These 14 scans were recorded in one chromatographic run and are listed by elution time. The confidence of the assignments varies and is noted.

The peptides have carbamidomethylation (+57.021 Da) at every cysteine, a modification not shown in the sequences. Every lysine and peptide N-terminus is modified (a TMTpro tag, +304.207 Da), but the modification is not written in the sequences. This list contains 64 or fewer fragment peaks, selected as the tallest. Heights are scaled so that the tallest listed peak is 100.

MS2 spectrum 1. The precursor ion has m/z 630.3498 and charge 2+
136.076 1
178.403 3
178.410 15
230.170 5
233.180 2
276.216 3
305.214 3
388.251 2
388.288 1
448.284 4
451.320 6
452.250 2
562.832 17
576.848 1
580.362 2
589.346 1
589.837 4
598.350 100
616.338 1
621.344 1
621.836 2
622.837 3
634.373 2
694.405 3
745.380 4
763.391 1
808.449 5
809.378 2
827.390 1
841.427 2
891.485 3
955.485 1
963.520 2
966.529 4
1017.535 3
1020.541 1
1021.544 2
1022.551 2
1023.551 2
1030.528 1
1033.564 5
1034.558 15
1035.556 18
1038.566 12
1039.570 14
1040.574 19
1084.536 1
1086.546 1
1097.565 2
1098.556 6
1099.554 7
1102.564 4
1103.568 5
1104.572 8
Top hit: GGGGM(ox)EK
How sure: uncertain
Could also be: -
Peak identities:
  598.350 precursor-CH4SO²⁺
  451.320 y1
  745.380 b6-CH4SO
  448.284 a3
  305.214 intact tag
  621.836 precursor-NH3²⁺
  580.362 y2
  841.427 y5
  809.378 b6
  621.344 precursor-H2O²⁺
  616.338 b5-CH4SO

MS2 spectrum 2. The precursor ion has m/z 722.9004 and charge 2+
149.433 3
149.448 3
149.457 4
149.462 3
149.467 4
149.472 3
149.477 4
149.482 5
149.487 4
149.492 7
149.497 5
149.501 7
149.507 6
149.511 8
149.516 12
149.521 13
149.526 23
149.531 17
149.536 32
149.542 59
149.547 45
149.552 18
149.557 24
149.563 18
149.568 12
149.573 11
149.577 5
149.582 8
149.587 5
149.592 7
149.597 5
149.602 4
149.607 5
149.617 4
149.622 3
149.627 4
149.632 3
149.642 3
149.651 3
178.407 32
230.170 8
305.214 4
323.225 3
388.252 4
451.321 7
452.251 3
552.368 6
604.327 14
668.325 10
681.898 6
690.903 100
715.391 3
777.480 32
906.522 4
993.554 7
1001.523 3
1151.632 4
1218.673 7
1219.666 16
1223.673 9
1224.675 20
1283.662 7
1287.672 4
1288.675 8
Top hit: M(ox)SEPQTK
How sure: favoured
Could also be: -
Peak identities:
  690.903 precursor-CH4SO²⁺
  777.480 y4
  604.327 b3-CH4SO
  668.325 b3
  993.554 y6
  451.321 y1
  552.368 y2
  305.214 intact tag
  906.522 y5
  452.251 b1

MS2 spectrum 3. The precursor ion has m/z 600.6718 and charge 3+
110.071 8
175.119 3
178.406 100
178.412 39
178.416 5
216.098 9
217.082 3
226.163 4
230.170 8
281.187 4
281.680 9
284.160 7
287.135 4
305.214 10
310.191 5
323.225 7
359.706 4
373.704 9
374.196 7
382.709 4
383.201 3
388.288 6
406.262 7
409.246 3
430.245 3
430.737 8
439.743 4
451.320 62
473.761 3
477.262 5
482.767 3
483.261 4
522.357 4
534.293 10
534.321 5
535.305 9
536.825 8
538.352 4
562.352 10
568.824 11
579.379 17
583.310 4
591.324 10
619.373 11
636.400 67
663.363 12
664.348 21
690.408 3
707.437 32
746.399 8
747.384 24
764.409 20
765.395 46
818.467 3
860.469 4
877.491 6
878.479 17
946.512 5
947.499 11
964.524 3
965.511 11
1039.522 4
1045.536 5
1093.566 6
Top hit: TQ(deam)ETLSQAGQK
How sure: probable
Could also be: -
Calculated mass: 1798.9922 Da
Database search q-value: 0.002
Order taken from the database: none
Peak identities:
  636.400 y3
  451.320 y1
  765.395 b4
  707.437 y4
  747.384 b4-H2O
  664.348 b3
  579.379 y2
  878.479 b5
  965.511 b6
  619.373 y3-NH3
  947.499 b6-H2O
  305.214 intact tag
  562.352 y2-NH3
  535.305 b2
  281.680 y2-NH3²⁺
  216.098 internal-SQ
  406.262 b1
  1093.566 b7
  310.191 y3-NH3²⁺
  860.469 b5-H2O
  226.163 y1²⁺
  287.135 internal-SQA
  818.467 y5-NH3
  690.408 y4-NH3

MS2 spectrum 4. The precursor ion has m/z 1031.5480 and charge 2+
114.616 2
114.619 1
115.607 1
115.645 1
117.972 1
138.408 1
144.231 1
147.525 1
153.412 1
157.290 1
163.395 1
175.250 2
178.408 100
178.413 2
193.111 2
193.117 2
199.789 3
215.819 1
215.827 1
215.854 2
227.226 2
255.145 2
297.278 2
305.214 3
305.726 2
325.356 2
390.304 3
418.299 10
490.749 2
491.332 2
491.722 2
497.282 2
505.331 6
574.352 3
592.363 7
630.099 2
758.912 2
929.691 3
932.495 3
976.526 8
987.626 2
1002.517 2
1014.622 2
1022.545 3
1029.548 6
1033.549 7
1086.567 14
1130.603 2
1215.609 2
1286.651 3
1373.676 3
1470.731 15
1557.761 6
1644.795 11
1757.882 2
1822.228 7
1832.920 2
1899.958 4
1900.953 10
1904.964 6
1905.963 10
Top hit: LSSPSAEGPPGPPSGPAPR
How sure: secure
Could also be: -
Calculated mass: 2061.0816 Da
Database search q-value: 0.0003
Termini: one end was not made by the enzyme
Order taken from the database: P10-S14, G15-R19
Peak identities:
  1470.731 y16
  1086.567 y12
  1644.795 y18
  418.299 b1
  976.526 b7
  592.363 b3
  1033.549 b8
  1029.548 y11
  1557.761 y17
  505.331 b2
  1022.545 precursor-H2O²⁺
  390.304 a1
  1286.651 y14
  305.214 intact tag
  932.495 y10
  574.352 b3-H2O
  1373.676 y15
  1215.609 y13
  255.145 y2-NH3
  1130.603 b9
  497.282 y5

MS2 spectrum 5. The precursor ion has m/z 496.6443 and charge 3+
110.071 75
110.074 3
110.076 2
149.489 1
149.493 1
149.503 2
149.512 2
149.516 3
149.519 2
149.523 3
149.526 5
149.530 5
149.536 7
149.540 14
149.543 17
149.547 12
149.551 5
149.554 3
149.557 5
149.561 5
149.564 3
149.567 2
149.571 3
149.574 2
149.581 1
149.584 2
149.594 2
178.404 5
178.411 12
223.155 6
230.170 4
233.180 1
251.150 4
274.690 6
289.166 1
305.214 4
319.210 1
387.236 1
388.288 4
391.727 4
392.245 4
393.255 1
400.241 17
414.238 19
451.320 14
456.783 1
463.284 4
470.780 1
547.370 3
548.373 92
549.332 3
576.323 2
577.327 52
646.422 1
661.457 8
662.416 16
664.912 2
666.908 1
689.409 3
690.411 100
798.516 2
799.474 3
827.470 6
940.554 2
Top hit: SANLHLPK
How sure: secure
Could also be: -
Calculated mass: 1486.9117 Da
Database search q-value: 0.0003
Termini: one end was not made by the enzyme
Order taken from the database: none
Peak identities:
  690.411 b4
  548.373 y2
  110.071 Imm-H
  577.327 b3
  414.238 b5²⁺
  662.416 a4
  451.320 y1
  661.457 y3
  827.470 b5
  223.155 internal-LH-CO
  274.690 y2²⁺
  251.150 internal-LH
  392.245 b1
  305.214 intact tag
  463.284 b2
  549.332 a3
  799.474 a5
  940.554 b6
  798.516 y4
  470.780 b6²⁺

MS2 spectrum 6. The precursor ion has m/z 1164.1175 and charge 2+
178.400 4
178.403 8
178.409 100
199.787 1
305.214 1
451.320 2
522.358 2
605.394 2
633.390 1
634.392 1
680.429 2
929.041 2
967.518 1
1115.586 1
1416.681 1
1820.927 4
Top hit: ASGIYGNFGQANYSAAK
How sure: probable
Could also be: -
Calculated mass: 2326.2203 Da
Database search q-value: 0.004
Termini: one end was not made by the enzyme
Order taken from the database: A1-I4, Y5-N7, F8-Y13, S14-A15
Peak identities:
  522.358 y2
  451.320 y1
  680.429 y4
  605.394 a4
  967.518 b7
  633.390 b4
  305.214 intact tag

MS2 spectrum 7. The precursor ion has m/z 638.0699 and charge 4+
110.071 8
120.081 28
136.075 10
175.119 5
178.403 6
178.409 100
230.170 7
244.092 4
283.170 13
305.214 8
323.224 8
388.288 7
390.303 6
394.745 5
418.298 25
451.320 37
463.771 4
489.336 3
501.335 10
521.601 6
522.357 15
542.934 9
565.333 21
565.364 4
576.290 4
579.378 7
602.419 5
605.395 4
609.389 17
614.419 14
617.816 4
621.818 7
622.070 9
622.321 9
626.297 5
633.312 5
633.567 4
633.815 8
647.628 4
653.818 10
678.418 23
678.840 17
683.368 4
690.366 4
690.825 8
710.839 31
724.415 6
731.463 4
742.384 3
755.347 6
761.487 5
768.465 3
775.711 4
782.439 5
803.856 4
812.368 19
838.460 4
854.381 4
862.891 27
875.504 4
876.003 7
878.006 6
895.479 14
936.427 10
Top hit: IM(ox)LFTNEDNPHGNDSAK + a sodium ion in place of a proton (+21.982 Da) (site open)
How sure: probable
Could also be: -
Peak identities:
  451.320 y1
  120.081 Imm-F
  862.891 y13²⁺
  418.298 b1
  678.418 b3
  565.333 b2
  812.368 y12²⁺
  609.389 y3
  522.357 y2
  895.479 y6
  614.419 b3-CH4SO
  501.335 b2-CH4SO
  936.427 y14²⁺
  622.070 precursor-CH4SO⁴⁺
  622.321 y9²⁺
  633.815 precursor-NH3⁴⁺
  305.214 intact tag
  690.825 y10²⁺
  110.071 Imm-H
  390.303 a1
  755.347 y11²⁺
  724.415 y4
  761.487 b4-CH4SO
  838.460 y5
  633.567 precursor-H2O⁴⁺
  854.381 y13-NH3²⁺
  803.856 y12-NH3²⁺
  244.092 internal-NE

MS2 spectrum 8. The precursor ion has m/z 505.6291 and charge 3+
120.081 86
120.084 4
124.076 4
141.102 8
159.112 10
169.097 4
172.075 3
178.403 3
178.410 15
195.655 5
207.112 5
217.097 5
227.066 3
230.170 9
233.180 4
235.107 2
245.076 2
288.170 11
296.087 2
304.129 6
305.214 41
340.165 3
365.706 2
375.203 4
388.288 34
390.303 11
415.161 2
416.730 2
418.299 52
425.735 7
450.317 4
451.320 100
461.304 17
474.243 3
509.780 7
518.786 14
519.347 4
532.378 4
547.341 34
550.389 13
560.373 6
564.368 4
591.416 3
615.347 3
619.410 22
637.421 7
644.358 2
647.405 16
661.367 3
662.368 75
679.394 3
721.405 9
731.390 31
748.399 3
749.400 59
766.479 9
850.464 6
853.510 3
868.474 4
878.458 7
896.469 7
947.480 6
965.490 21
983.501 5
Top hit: IEDSFS(-h2o)VK
How sure: probable
Could also be: -
Calculated mass: 1513.8637 Da
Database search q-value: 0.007
Order taken from the database: none
Peak identities:
  451.320 y1
  120.081 Imm-F
  662.368 b3
  749.400 b4
  418.299 b1
  305.214 intact tag
  547.341 b2
  731.390 b4-H2O
  619.410 y3
  965.490 b6
  550.389 y2
  390.303 a1
  766.479 y4
  721.405 a4
  141.102 internal-S(-h2o)V-CO
  878.458 b5-H2O
  896.469 b5
  304.129 internal-SFS(-h2o)
  947.480 b6-H2O
  217.097 internal-FS(-h2o)
  207.112 internal-SF-CO
  868.474 a5
  519.347 a2
  169.097 internal-S(-h2o)V
  532.378 y2-H2O
  227.066 internal-ED-H2O
  853.510 y5
  235.107 internal-SF
  644.358 b3-H2O
  245.076 internal-ED

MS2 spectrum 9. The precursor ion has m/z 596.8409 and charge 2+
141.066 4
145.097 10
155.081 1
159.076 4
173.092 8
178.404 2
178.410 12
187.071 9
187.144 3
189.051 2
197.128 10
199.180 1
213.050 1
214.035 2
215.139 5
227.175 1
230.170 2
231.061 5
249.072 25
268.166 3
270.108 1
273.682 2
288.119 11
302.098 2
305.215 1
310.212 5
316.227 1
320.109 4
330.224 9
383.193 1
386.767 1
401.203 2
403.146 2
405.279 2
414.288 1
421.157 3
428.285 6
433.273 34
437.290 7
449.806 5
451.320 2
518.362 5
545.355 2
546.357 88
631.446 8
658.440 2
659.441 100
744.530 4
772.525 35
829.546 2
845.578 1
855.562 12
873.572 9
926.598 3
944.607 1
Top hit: QLLLTADD
How sure: secure
Could also be: -
Calculated mass: 1191.6672 Da
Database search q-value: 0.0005
Termini: one end was not made by the enzyme
Order taken from the database: none
Peak identities:
  659.441 b3
  546.357 b2
  772.525 b4
  433.273 b1
  249.072 y2
  855.562 b5-H2O
  288.119 internal-TAD
  197.128 internal-LT-H2O
  145.097 internal-TA-CO
  187.071 internal-AD
  873.572 b5
  631.446 a3
  173.092 internal-TA
  215.139 internal-LT
  231.061 y2-H2O
  518.362 a2
  159.076 internal-AD-CO
  320.109 y3
  744.530 a4
  421.157 y4
  926.598 b6-H2O
  187.144 internal-LT-CO
  401.203 internal-LTAD
  403.146 y4-H2O
  405.279 a1
  302.098 y3-H2O
  305.215 intact tag
  944.607 b6
  199.180 internal-LL-CO
  845.578 a5
  155.081 internal-TA-H2O
  270.108 internal-TAD-H2O
  227.175 internal-LL

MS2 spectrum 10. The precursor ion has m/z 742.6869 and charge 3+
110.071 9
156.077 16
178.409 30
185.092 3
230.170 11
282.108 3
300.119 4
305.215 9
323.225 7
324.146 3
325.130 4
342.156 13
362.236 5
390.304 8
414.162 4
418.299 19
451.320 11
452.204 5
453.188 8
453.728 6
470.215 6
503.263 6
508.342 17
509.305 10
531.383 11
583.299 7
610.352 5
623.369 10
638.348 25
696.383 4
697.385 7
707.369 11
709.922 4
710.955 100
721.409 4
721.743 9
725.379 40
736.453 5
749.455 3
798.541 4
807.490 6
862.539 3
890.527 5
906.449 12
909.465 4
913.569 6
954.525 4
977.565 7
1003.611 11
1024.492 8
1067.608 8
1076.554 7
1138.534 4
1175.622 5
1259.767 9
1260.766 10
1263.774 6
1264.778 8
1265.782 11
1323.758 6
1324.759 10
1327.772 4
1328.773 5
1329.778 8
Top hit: GFESPSDNSSAM(ox)LLQWH
How sure: secure
Could also be: -
Calculated mass: 2225.0384 Da
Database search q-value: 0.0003
Termini: one end was not made by the enzyme
Order taken from the database: P5-S6, S9-M12
Peak identities:
  725.379 b4
  638.348 b3
  156.077 y1
  342.156 y2
  707.369 b4-H2O
  509.305 b2
  110.071 Imm-H
  305.215 intact tag
  1024.492 b7
  453.188 y3-NH3
  697.385 a4
  583.299 y4
  470.215 y3
  610.352 a3
  452.204 y3-H2O
  362.236 b1
  414.162 internal-PSDN
  909.465 b6
  696.383 y5
  300.119 internal-PSD
  1138.534 b8
  282.108 internal-PSD-H2O
  324.146 y2-H2O

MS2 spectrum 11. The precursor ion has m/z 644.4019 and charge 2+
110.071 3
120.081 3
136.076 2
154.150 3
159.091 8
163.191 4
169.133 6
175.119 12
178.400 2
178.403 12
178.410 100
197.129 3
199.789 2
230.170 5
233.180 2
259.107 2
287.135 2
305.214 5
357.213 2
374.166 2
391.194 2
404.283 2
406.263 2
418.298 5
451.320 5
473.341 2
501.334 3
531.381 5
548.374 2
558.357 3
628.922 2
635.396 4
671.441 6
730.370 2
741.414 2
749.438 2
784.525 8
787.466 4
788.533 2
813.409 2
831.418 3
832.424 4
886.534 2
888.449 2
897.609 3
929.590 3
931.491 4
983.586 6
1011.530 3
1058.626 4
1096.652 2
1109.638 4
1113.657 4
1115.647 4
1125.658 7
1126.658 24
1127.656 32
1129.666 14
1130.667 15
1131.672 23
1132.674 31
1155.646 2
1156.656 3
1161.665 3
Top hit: PVGLLLSER
How sure: probable
Could also be: -
Calculated mass: 1286.7883 Da
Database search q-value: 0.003
Order taken from the database: S7-E8
Peak identities:
  175.119 y1
  784.525 b5
  671.441 b4
  305.214 intact tag
  787.466 y7
  635.396 precursor-H2O²⁺
  897.609 b6
  558.357 b3
  501.334 b2
  391.194 y3
  886.534 y8
  357.213 y6-NH3²⁺
  374.166 y3-NH3
  473.341 a2
  287.135 y2-NH3

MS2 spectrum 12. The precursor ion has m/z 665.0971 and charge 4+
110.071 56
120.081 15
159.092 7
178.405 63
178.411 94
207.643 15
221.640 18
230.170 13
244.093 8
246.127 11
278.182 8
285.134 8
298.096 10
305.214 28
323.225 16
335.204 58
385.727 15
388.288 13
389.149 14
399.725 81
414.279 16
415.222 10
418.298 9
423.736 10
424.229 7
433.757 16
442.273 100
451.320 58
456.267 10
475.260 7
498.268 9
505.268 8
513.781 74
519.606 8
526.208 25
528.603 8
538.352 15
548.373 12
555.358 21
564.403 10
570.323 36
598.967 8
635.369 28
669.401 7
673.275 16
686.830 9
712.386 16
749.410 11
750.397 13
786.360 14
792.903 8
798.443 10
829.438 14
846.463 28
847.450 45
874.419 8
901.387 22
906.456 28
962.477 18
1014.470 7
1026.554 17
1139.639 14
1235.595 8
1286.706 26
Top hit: HLNEIDLFHCIDPND(-h2o)SK
How sure: probable
Could also be: -
Calculated mass: 2656.3565 Da
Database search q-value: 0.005
Order taken from the database: I11-D12
Peak identities:
  442.273 b1
  399.725 b4²⁺
  513.781 b6²⁺
  335.204 b3²⁺
  451.320 y1
  110.071 Imm-H
  570.323 b7²⁺
  305.214 intact tag
  846.463 y5
  906.456 b12²⁺
  635.369 y3
  1286.706 b8
  526.208 internal-HCID
  555.358 b2
  221.640 b1²⁺
  1026.554 b6
  712.386 b9²⁺
  414.279 a1
  120.081 Imm-F
  538.352 y2
  829.438 y5-NH3
  389.149 internal-CID
  1139.639 b7
  749.410 y4
  423.736 y5²⁺
  298.096 internal-HC
  456.267 b5²⁺
  415.222 y5-NH3²⁺
  798.443 b4
  244.093 internal-NE
  278.182 b2²⁺
  505.268 b6-NH3²⁺
  528.603 b10³⁺
  285.134 internal-FH
  475.260 b9³⁺
  669.401 b3

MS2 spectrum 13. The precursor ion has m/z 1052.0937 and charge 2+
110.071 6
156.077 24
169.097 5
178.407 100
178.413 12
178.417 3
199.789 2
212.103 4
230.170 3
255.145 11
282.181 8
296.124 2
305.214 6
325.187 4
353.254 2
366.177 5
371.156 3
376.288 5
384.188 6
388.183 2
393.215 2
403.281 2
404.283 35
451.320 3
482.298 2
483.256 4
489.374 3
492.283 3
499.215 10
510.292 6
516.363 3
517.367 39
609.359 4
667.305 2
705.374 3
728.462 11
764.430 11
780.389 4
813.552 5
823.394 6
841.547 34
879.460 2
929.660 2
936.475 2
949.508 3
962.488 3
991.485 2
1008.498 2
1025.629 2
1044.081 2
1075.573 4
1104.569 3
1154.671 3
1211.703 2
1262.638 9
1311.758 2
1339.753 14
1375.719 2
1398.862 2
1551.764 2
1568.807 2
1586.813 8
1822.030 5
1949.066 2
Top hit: VIPNLPSEGQPALVEVH
How sure: secure
Could also be: -
Calculated mass: 2102.1696 Da
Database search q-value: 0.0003
Termini: one end was not made by the enzyme
Order taken from the database: P3-N4, P6-S7, P11-L13
Peak identities:
  517.367 b2
  404.283 b1
  841.547 b5
  156.077 y1
  1339.753 b10
  764.430 y7
  728.462 b4
  255.145 y2
  499.215 internal-PSEGQ
  1262.638 y12
  1586.813 y15
  282.181 internal-PAL
  510.292 internal-PALVE
  384.188 y3
  110.071 Imm-H
  305.214 intact tag
  366.177 y3-H2O
  376.288 a1
  813.552 a5
  169.097 internal-PA
  325.187 internal-IPN
  483.256 y4
  212.103 internal-PN
  609.359 internal-PALVEV
  489.374 a2
  949.508 y9
  1154.671 b8
  371.156 internal-PSEG
  1375.719 y13
  1025.629 b7
  1311.758 a10
  1568.807 y15-H2O
  1211.703 b9

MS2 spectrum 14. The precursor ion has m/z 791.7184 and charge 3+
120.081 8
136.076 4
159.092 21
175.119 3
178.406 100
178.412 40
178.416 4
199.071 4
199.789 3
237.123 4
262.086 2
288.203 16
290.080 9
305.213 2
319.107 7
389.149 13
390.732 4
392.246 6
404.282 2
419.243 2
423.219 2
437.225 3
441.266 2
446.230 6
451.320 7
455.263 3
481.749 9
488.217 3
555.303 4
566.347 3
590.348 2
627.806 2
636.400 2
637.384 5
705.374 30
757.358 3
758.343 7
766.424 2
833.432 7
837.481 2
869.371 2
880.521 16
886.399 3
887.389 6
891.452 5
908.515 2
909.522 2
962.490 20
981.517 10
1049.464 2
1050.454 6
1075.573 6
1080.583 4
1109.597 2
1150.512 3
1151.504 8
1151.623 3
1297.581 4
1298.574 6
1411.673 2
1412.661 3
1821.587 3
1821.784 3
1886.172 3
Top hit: SPTDWALFTYEGN(-nh3)SNDIR
How sure: outside chance
Could also be: SPTDWALFTYEGNSN(-nh3)DIR (outside chance)
Peak identities (first sequence):
  705.374 b4
  159.092 Imm-W
  962.490 b6
  288.203 y2
  120.081 Imm-F
  1151.504 y10
  758.343 y7
  1050.454 y9
  1298.574 y11
  392.246 b1
  1075.573 b7
  887.389 y8
  891.452 b5
  136.076 Imm-Y
  175.119 y1
  590.348 b3
  869.371 y8-H2O
  305.213 intact tag

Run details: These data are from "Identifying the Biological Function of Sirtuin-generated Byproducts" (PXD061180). The sample comes from Homo sapiens. Digestion was done with trypsin. Instrument used: Orbitrap Fusion Lumos. Fragmentation used: HCD.